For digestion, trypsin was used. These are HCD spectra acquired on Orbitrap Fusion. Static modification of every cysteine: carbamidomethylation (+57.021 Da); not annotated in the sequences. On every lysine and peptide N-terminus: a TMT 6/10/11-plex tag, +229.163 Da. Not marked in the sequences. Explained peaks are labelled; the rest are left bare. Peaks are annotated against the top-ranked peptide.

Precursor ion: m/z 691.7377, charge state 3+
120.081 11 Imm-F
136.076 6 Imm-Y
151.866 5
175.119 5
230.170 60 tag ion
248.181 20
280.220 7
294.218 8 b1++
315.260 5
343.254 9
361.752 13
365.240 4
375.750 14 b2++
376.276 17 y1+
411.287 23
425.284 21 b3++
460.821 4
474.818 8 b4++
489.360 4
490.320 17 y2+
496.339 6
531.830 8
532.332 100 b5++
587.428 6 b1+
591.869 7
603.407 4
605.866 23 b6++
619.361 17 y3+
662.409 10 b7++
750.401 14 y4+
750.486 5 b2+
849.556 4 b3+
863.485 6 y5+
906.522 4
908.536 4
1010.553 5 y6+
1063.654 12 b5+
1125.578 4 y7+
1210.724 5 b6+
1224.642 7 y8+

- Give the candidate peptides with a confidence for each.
  1. KYVVDFLMENK: very strong, 99%

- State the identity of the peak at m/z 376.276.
  m/z 376.276 = y1+; the last residue (K), charge 1+.

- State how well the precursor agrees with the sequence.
  Error -1.7 ppm vs. calculated m/z 691.7389.